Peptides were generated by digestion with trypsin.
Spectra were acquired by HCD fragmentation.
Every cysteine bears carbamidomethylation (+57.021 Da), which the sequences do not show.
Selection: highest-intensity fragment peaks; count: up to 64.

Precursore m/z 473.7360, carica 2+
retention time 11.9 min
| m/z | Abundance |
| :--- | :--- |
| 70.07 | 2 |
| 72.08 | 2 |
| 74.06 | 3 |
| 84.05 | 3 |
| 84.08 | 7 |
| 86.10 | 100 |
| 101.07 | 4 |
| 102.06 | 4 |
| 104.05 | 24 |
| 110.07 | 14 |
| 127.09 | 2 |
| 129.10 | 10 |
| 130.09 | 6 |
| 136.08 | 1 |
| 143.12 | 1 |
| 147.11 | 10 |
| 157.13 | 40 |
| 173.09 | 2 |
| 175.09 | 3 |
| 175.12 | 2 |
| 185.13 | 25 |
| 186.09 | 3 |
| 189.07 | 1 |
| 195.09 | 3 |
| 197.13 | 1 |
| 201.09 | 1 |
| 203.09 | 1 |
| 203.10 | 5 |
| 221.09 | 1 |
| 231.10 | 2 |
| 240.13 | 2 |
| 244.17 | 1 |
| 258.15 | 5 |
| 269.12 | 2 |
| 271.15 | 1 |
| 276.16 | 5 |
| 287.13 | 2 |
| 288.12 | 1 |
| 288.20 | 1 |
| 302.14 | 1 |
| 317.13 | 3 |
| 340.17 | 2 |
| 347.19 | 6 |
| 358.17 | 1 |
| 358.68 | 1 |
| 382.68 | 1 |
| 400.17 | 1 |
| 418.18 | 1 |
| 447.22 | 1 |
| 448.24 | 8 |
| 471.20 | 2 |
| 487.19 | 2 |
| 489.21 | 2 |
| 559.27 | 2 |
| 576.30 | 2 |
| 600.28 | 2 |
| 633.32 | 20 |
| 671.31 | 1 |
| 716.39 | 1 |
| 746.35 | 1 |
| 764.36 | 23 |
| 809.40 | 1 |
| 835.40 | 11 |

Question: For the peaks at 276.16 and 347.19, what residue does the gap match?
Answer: The distance between the peaks is 71.03, which fits the residue mass of alanine (A), 71.04.

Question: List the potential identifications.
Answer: HGYELAEK (firm)

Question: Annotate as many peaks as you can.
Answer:
  147.11 y(1)
  276.16 y(2)
  347.19 y(3)
  809.40 y(7)
  195.09 b(2)
  487.19 b(4)
  600.28 b(5)
  671.31 b(6)
  129.10 y(1)-H2O
  130.09 y(1)-NH3
  258.15 y(2)-H2O
  84.05 E-H2O immonium
  84.08 K-NH3 immonium
  86.10 L/I immonium
  102.06 E immonium
  110.07 H immonium
  136.08 Y immonium

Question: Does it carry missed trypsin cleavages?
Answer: No missed cleavages.

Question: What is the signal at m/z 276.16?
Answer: The ion observed at m/z 276.16 is y(2). It represents the last 2 residues (EK), charge 1+.